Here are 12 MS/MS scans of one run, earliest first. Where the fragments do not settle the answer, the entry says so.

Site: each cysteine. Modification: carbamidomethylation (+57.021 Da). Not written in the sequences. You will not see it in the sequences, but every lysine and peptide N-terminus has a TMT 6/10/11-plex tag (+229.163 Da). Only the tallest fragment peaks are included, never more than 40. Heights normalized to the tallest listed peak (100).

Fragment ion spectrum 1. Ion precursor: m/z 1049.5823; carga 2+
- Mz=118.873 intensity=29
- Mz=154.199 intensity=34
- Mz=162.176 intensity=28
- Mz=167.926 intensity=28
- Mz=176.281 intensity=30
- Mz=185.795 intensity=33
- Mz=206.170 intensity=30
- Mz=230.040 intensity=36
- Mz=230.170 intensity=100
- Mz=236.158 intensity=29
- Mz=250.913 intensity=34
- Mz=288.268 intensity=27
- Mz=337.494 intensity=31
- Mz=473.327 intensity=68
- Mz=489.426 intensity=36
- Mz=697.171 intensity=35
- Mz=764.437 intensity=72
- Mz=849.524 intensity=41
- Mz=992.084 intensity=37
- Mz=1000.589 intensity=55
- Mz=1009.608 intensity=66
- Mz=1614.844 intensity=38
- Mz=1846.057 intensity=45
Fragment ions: tag ion (230.170); y2 (473.327); b10-H3PO4++ (764.437); b3 (849.524); p-H3PO4++ (1000.589)
Proposed peptide: KFDGVEGPRT[Phospho]PK
Certainty: 60%
Alternatives: something unlisted, 40%
Observed mass: 2097.150 Da

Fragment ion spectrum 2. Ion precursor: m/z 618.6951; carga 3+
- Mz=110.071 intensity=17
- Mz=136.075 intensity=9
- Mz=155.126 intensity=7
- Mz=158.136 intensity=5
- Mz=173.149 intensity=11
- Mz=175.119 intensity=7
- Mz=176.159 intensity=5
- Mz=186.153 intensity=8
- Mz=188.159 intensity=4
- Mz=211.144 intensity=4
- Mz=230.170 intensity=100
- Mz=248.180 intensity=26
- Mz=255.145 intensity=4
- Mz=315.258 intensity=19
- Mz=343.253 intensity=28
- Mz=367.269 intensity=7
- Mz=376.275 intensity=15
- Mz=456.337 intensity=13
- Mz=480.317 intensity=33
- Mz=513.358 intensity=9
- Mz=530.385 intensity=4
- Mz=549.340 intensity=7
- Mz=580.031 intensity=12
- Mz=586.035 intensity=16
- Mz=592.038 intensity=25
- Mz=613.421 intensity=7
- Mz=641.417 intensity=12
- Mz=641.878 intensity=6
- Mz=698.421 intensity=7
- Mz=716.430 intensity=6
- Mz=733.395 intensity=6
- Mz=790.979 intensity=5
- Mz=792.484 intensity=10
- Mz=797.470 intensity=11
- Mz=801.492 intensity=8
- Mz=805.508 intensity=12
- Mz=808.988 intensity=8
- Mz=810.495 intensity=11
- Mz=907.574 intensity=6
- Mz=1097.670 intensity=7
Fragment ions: tag ion (230.170); a1 (315.258); b1 (343.253); y2++ (367.269); y1 (376.275); b2 (456.337); y4++ (480.317); b3 (513.358); p-H3PO4+++ (586.035); a4 (613.421); b4 (641.417); b6-H3PO4 (797.470)
Proposed peptide: ILGQSS[Phospho]PEKK
Certainty: 85%
Alternatives: ILGQS[Phospho]SPEKK, 15%
Elemental formula: C71[13C]12H144N16[15N]3O25P | Error: +0.1 ppm | Observed mass: 1853.063 Da | Order not shown by the fragments: S5-S6, P7-E8

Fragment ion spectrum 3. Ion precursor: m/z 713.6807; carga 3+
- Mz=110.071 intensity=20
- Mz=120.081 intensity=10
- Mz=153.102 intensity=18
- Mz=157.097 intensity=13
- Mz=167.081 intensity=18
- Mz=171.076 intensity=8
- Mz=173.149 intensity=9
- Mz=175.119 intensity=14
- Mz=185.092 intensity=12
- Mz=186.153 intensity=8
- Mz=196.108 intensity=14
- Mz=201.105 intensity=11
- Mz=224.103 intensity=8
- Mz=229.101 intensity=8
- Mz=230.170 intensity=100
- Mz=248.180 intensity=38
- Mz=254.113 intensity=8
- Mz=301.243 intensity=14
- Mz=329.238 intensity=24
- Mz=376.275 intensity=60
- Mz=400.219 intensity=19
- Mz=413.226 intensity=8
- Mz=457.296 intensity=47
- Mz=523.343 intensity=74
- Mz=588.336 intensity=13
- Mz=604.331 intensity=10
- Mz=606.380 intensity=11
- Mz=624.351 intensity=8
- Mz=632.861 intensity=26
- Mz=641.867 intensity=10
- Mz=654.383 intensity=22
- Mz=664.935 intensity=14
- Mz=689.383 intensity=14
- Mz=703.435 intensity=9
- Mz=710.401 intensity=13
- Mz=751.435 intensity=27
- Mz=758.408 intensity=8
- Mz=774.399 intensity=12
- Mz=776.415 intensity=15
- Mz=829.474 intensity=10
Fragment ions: Imm-F (120.081); tag ion (230.170); a1 (301.243); b1 (329.238); y1 (376.275); b2 (457.296); y2 (523.343); b3 (588.336); y3-CH4SO (606.380); b4 (689.383); y4-CH4SO (703.435); b5-H2O (758.408); b5 (776.415)
Proposed peptide: VQMTSPSSTGS[Phospho]PM[Oxidation]FK
Certainty: 50%
Alternatives: VQMTSPSS[Phospho]TGSPM[Oxidation]FK, 10%; VQMTSPSST[Phospho]GSPM[Oxidation]FK, 10%; VQMTSPS[Phospho]STGSPM[Oxidation]FK, 10%; something unlisted, 20%
Observed mass: 2138.020 Da

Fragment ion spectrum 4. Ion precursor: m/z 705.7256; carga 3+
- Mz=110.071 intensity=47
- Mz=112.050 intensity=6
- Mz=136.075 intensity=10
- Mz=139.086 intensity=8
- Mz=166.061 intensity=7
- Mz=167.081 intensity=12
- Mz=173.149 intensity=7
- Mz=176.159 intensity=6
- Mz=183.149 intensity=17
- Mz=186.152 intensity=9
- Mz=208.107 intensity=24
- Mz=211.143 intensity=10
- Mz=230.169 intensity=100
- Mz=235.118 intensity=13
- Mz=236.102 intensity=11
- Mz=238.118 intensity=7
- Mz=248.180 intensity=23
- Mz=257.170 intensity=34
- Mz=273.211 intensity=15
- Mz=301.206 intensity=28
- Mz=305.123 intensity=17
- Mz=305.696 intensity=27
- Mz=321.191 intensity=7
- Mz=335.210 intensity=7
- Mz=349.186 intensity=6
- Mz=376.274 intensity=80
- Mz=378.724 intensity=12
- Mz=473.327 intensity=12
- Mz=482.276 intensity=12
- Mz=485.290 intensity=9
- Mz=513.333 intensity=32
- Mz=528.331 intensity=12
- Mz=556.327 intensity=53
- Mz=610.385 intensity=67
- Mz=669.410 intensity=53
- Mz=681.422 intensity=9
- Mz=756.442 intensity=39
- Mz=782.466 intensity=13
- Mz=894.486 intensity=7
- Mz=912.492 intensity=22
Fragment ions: Imm-H (110.071); internal-PL-CO (183.149); internal-PL (211.143); tag ion (230.169); internal-PH (235.118); y2++ (257.170); a1 (273.211); b1 (301.206); y3++ (305.696); y1 (376.274); b3 (485.290); y2 (513.333); a4 (528.331); b4 (556.327); y3 (610.385); b5 (669.410); y4 (681.422); b6 (756.442); y5 (782.466); b8-H3PO4 (912.492)
Proposed peptide: APSALSSS[Phospho]PLLTAPHK
Certainty: 85%
Alternatives: APSALSS[Phospho]SPLLTAPHK, 10%
Elemental formula: C86[13C]8H158N21[15N]2O29P | Error: +0.3 ppm | Observed mass: 2114.155 Da | Order not shown by the fragments: P2-S3, S7-L11

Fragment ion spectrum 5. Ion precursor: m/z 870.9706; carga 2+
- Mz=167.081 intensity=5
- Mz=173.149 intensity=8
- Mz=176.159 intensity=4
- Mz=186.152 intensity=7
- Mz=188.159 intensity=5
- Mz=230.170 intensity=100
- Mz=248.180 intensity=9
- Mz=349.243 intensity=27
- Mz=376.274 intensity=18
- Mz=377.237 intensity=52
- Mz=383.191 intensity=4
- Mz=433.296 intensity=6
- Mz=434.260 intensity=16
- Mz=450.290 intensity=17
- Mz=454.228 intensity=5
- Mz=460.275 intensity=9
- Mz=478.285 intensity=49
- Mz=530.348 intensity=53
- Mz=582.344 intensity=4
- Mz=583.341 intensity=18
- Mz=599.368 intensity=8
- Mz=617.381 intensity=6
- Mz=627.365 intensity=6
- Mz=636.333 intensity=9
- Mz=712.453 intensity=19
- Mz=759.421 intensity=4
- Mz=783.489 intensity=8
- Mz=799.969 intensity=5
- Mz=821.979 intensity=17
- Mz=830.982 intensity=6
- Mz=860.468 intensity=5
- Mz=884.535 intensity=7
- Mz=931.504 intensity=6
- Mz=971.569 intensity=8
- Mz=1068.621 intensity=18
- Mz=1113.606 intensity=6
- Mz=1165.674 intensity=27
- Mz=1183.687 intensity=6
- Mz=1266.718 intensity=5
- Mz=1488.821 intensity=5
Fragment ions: tag ion (230.170); a1 (349.243); y1 (376.274); b1 (377.237); internal-TPPS (383.191); y2 (433.296); a2 (450.290); internal-PPSTA (454.228); b2-H2O (460.275); b2 (478.285); y3 (530.348); y10-H3PO4++ (583.341); y4-H3PO4 (599.368); y5-H3PO4 (712.453); b5 (759.421); y6-H3PO4 (783.489); p-H3PO4++ (821.979); b6 (860.468); y7-H3PO4 (884.535); b7 (931.504); y8-H3PO4 (971.569); y9-H3PO4 (1068.621); b9-H3PO4 (1113.606); y10-H3PO4 (1165.674); y11-H3PO4 (1266.718)
Proposed peptide: FTPPSTALS[Phospho]PGK
Certainty: 99%
Elemental formula: C71[13C]8H128N15[15N]2O24P | Error: +0.1 ppm | Observed mass: 1739.927 Da | Order not shown by the fragments: P3-S5, L8-S9

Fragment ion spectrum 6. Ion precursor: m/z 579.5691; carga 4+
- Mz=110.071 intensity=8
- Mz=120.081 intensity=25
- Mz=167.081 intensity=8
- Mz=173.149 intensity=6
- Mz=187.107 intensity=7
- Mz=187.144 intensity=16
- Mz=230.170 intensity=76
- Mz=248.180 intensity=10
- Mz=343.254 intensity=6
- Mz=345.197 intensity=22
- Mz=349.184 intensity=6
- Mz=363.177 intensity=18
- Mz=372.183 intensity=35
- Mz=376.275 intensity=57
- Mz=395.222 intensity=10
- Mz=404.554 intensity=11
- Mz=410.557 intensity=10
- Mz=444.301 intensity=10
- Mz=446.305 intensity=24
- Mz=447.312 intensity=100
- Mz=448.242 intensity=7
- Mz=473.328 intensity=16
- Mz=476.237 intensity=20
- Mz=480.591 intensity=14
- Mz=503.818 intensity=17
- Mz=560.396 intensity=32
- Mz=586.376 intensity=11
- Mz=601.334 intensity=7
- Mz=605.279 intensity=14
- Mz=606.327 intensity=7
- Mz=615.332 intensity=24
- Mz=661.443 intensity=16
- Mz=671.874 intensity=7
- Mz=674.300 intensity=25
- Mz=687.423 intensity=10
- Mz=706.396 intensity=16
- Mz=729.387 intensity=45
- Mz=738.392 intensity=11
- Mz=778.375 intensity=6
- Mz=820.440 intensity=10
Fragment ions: tag ion (230.170); b1 (345.197); y1 (376.275); y2 (447.312); a2 (448.242); b2 (476.237); y3 (560.396); internal-KLD (586.376); b3 (605.279); b7-H3PO4++ (615.332); y4 (661.443); b8-H3PO4++ (671.874); b4-H3PO4 (674.300); internal-TKLD (687.423); b9-H3PO4++ (729.387); b9++ (778.375)
Proposed peptide: DMES[Phospho]PTKLDVTLAK
Certainty: 90%
Alternatives: DMESPT[Phospho]KLDVTLAK, 5%
Elemental formula: C90[13C]12H175N19[15N]3O33PS | Error: +0.4 ppm | Observed mass: 2314.247 Da | Order not shown by the fragments: S4-D9

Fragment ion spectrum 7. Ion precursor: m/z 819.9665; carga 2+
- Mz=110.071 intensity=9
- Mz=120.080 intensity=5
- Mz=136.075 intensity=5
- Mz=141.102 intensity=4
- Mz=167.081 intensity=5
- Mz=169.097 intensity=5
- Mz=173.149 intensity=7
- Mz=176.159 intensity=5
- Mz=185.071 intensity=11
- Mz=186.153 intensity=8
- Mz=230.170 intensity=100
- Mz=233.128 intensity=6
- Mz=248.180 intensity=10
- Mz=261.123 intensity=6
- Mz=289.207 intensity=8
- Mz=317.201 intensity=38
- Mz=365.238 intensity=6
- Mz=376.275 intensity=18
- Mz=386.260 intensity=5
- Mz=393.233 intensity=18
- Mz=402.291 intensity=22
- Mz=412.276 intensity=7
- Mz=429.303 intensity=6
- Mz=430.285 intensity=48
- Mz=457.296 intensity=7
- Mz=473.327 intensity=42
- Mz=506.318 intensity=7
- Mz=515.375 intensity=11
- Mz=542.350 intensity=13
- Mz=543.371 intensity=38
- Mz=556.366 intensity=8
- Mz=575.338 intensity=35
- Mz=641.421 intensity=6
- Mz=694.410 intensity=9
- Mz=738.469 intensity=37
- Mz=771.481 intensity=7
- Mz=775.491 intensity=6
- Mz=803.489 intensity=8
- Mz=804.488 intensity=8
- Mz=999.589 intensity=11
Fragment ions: Imm-Y (136.075); tag ion (230.170); internal-PY-CO (233.128); internal-PY (261.123); a1 (289.207); b1 (317.201); y1 (376.275); a2 (402.291); b2-H2O (412.276); b2 (430.285); y2 (473.327); a3 (515.375); y3-H3PO4 (542.350); b3 (543.371); y4-H3PO4 (641.421); y5-H3PO4 (738.469); a5 (775.491); b5 (803.489); b5 13C (804.488)
Proposed peptide: SILPYPVS[Phospho]PK
Certainty: 99%
Elemental formula: C69[13C]8H126N13[15N]2O21P | Error: -0.9 ppm | Observed mass: 1637.918 Da | Order not shown by the fragments: P4-Y5, P6-S8

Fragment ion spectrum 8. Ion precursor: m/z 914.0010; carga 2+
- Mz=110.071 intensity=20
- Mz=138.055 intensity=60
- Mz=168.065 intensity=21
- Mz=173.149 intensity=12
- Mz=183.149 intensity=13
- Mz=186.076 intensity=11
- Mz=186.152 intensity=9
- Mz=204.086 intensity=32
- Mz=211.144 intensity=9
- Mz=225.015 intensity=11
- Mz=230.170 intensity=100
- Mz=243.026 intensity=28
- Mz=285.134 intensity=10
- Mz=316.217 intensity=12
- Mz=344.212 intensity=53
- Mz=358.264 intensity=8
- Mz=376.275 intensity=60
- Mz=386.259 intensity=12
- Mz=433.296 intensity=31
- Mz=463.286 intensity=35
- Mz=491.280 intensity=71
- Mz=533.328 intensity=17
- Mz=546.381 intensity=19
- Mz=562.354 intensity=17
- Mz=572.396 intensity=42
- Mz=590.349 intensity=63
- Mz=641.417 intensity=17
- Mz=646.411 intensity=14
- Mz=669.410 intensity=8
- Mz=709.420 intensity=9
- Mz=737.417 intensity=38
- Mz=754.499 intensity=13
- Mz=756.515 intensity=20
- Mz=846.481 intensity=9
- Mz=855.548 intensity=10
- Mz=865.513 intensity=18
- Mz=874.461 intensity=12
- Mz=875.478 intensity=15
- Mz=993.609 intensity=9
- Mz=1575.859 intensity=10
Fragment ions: Imm-H (110.071); tag ion (230.170); internal-FH (285.134); a1 (316.217); b1 (344.212); y1-H2O (358.264); y1 (376.275); a2 (463.286); b2 (491.280); a3 (562.354); y3 (572.396); b3 (590.349); y4-H3PO4 (641.417); a4 (709.420); b4 (737.417); y5-H3PO4 (754.499); y6-H3PO4 (855.548)
Proposed peptide: NFVFHTLS[Phospho]PVK
Certainty: 99%
Elemental formula: C78[13C]8H134N17[15N]2O22P | Error: -1.3 ppm | Observed mass: 1825.987 Da | Order not shown by the fragments: H5-S8, P9-V10

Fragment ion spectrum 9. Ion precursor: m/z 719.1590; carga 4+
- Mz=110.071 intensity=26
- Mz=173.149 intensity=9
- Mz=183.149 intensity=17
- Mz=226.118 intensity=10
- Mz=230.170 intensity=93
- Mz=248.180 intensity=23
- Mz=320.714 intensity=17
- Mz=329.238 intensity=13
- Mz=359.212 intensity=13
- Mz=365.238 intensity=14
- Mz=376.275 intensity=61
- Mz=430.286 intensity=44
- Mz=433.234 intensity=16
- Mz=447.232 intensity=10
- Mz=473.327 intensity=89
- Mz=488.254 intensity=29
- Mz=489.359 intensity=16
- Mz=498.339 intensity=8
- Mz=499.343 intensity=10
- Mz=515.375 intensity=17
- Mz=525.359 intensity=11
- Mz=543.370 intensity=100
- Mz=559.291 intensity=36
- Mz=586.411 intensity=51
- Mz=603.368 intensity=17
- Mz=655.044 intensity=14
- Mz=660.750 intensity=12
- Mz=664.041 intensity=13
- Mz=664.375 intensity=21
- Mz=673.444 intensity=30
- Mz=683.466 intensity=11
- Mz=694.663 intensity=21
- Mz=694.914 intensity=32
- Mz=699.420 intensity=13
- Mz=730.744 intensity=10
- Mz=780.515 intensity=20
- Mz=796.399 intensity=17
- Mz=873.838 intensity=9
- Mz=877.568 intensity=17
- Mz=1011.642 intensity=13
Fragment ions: Imm-H (110.071); tag ion (230.170); b1 (329.238); y1 (376.275); b2 (430.286); y2 (473.327); a3 (515.375); b3-H2O (525.359); b3 (543.370); y3 (586.411); y4 (683.466); p-H3PO4++++ (694.663); p-H3PO4++++ 13C (694.914); y5 (780.515); y6 (877.568)
Proposed peptide: VTIPPPSSSVAISNHVT[Phospho]PPPIPK
Certainty: 50%
Alternatives: VTIPPPSSSVAIS[Phospho]NHVTPPPIPK, 10%; VTIPPPS[Phospho]SSVAISNHVTPPPIPK, 10%; VTIPPPSS[Phospho]SVAISNHVTPPPIPK, 10%; something unlisted, 20%
Observed mass: 2872.607 Da

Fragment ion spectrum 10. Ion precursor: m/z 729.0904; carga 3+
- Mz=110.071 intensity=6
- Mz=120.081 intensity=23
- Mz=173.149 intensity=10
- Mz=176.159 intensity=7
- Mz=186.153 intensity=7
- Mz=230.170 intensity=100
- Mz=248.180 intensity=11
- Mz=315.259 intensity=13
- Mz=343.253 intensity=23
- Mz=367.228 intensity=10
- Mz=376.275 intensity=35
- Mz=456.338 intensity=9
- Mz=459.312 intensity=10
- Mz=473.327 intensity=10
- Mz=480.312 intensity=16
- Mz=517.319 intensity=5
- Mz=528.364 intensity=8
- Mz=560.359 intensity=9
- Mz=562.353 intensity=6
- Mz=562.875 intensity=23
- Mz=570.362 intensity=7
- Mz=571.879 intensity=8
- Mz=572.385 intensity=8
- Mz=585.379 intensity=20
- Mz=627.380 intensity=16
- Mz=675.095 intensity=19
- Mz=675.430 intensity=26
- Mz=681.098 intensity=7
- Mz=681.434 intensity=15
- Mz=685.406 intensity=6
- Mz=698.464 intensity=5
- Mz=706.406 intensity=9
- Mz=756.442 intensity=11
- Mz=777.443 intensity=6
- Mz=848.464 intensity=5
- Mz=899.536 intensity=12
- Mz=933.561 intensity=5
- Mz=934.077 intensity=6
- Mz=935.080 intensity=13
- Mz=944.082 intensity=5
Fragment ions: tag ion (230.170); a1 (315.259); b1 (343.253); y1 (376.275); b2 (456.338); y2-CH4SO (459.312); b5++ (528.364); b6-H3PO4++ (562.875); b3 (585.379); b4 (698.464); y6-CH4SO (899.536)
Proposed peptide: LLELKS[Phospho]PTELM[Oxidation]K
Certainty: 55%
Alternatives: LLELKSPT[Phospho]ELM[Oxidation]K, 40%
Observed mass: 2184.249 Da

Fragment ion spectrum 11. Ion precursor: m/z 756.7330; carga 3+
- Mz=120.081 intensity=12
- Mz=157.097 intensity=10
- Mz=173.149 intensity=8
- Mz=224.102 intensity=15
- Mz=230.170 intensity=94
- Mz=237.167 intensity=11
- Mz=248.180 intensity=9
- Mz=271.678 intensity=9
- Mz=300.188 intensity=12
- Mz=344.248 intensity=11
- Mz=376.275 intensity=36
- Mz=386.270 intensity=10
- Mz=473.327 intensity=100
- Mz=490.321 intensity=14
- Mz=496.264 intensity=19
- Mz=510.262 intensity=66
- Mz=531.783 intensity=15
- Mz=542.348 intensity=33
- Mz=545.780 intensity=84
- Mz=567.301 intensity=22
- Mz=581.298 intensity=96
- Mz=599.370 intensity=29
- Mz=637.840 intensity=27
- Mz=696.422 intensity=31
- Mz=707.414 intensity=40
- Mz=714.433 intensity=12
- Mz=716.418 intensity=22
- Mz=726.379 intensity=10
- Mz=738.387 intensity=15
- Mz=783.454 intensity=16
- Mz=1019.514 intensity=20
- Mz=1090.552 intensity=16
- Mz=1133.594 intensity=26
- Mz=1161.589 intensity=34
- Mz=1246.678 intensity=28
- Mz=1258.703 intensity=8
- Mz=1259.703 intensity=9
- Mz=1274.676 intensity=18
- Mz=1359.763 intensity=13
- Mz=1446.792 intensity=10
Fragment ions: Imm-F (120.081); tag ion (230.170); y2++ (237.167); y3-H3PO4++ (271.678); y4-H3PO4++ (300.188); y1 (376.275); b1 (386.270); y2 (473.327); b6++ (510.262); y3-H3PO4 (542.348); b7++ (545.780); b8++ (581.298); y4-H3PO4 (599.370); b9++ (637.840); y5-H3PO4 (696.422); b4-NH3 (726.379); y6-H3PO4 (783.454); b6 (1019.514); b7 (1090.552); a8 (1133.594); b8 (1161.589); a9 (1246.678); b9 (1274.676)
Proposed peptide: RPMEFEAALLSPGS[Phospho]PK
Certainty: 95%
Elemental formula: C93[13C]8H165N22[15N]2O30PS | Error: -0.8 ppm | Observed mass: 2267.177 Da | Order not shown by the fragments: P2-E6, L10-S14

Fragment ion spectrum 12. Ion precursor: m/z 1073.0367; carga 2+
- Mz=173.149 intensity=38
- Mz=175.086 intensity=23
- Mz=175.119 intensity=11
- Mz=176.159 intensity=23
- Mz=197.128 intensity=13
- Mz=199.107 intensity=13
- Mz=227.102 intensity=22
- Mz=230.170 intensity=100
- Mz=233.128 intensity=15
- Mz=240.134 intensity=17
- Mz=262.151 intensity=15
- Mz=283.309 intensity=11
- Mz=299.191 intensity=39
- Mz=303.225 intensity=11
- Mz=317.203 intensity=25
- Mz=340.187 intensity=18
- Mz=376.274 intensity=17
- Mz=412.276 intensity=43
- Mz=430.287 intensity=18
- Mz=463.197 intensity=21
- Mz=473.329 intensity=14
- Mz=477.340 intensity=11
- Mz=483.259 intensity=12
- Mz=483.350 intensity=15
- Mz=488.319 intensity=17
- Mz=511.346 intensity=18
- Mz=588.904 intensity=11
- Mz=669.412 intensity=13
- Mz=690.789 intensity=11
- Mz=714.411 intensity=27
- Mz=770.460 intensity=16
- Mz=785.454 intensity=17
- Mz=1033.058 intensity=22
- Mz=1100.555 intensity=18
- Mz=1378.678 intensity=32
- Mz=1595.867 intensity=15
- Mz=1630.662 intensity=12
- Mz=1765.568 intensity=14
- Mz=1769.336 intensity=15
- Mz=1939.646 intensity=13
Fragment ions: y1 (175.119); tag ion (230.170); y2 (262.151); internal-PEL (340.187); b2-H3PO4 (412.276); y4 (488.319); b3-H3PO4 (511.346); b5-H3PO4 (669.412); y6 (714.411); y7 (785.454); y9-H2O (1100.555); y11 (1378.678)
Proposed peptide: S[Phospho]LVGTPYWM[Oxidation]APELISR
Certainty: 55%
Alternatives: SLVGT[Phospho]PYWM[Oxidation]APELISR, 45%
Observed mass: 2144.059 Da

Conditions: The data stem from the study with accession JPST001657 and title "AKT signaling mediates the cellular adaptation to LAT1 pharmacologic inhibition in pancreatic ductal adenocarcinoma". Source species: Homo sapiens. The peptides come from proteins digested with trypsin. For these measurements the instrument was Q Exactive.